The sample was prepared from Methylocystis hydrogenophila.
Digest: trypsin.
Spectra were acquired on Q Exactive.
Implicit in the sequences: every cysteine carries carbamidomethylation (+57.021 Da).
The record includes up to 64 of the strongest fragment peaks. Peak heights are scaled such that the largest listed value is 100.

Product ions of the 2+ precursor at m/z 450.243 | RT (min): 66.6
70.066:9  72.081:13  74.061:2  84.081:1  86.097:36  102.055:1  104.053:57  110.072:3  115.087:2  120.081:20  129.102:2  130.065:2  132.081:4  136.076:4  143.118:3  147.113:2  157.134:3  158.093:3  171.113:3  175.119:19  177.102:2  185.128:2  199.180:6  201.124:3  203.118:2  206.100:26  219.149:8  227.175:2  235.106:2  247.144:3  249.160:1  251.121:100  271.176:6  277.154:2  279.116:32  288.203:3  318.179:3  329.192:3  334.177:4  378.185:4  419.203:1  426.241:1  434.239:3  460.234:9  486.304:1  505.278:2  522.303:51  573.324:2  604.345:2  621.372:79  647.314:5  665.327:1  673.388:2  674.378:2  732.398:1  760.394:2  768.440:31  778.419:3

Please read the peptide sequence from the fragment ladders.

Precursor at m/z 450.243 and 2+, hence neutral mass 898.471 Da.

The y-ion series, read from the C-terminus, with a start of 19.018 (water plus a proton):
y1 175.119: +156.101 = R
y2 288.203: +113.084 = L/I
y4 522.303: +234.100 = maybe A + Y, or F + S, or H + P; order not shown
y5 621.372: +99.069 = V
y6 768.440: +147.068 = F
From the last y ion to the intact peptide (MH+): 131.04 = M

From a start of one proton (1.007), the b ions read from the N-terminal end:
b2 279.116: +278.109 = maybe D + Y, or F + M; order not shown
b3 378.185: +99.069 = V

What the steps support is MFV{234.100}LR; they leave the rest open. Each L may be isoleucine.

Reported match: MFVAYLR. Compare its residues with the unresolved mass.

- AY: calculated 234.100, observed 234.100
Calculated mass 898.473 Da; observed 898.471 Da.

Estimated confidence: 99%
Fragment ions: 251.12 -> a2, 621.37 -> y5, 104.05 -> imm M, 522.30 -> y4, 86.10 -> imm L/I, 279.12 -> b2, 768.44 -> y6, 120.08 -> imm F, 175.12 -> y1, 72.08 -> imm V, 219.15 -> int FV-CO, 271.18 -> y2-NH3, 136.08 -> imm Y, 334.18 -> int VAY, 378.19 -> b3, 434.24 -> y3-NH3, 158.09 -> y1-NH3, 288.20 -> y2, 247.14 -> int FV, 143.12 -> int VA-CO, 171.11 -> int VA, 318.18 -> int FVA, 235.11 -> int AY, 505.28 -> y4-NH3, 277.15 -> int YL, 604.35 -> y5-NH3, 249.16 -> int YL-CO